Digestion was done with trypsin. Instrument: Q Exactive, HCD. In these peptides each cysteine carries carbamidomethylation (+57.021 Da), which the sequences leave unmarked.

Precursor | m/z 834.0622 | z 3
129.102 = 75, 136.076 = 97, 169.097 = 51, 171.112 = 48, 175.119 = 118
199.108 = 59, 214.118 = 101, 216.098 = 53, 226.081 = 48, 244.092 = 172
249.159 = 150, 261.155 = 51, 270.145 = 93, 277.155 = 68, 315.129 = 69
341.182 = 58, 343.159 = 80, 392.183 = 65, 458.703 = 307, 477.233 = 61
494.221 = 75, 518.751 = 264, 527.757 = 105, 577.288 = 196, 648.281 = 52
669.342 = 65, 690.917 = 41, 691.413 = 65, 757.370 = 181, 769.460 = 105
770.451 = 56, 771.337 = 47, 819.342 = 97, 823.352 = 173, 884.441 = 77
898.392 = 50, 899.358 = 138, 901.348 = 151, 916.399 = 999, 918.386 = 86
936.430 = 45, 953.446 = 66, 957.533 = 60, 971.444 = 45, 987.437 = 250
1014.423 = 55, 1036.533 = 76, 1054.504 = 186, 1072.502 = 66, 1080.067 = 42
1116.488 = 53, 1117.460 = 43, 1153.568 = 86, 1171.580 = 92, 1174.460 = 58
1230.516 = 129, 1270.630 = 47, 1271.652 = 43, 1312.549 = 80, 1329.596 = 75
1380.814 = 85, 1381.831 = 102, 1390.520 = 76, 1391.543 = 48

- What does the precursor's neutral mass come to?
  It comes to 2499.165 Da, via (m/z − 1.00728) × 3.

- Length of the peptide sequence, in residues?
  It has 23 residues.

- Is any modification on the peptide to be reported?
  Yes, it is modified: deamidation on N6.

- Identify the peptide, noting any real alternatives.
  IPTELN[Deamidated]SQSTVVNEAPGNEEENK
ID confidence: 90%

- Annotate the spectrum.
  261.155 y2+, 648.281 y5+, 819.342 y7+, 916.399 y8+, 458.703 y8++, 987.437 y9+, 494.221 y9++, 1116.488 y10+, 1230.516 y11+, 1329.596 y12+, 669.342 b6+, 884.441 b8+, 1072.502 b10+, 1171.580 b11+, 1270.630 b12+, 129.102 y1-H2O+, 898.392 y8-H2O+, 899.358 y8-NH3+, 1312.549 y12-NH3+, 953.446 b9-H2O+, 1054.504 b10-H2O+, 1153.568 b11-H2O+, 169.097 int AP, 171.112 int PT-CO, 199.108 int PT, 214.118 int VN, 216.098 int SQ, 226.081 int NE-H2O, 244.092 int NE, 315.129 int NEA, 343.159 int VNE

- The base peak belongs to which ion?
  m/z 916.399 is due to y8+, that is, the last 8 residues (PGNEEENK), charge 1+.

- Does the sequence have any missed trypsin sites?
  It has none.

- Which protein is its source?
  Probable zinc metalloprotease EGY2, chloroplastic (EGY2, Q9FFK3), residues 95 to 117 (shared; other genes: 2).

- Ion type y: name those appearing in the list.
  y2, y5, y7, y8, y9, y10, y11 and y12.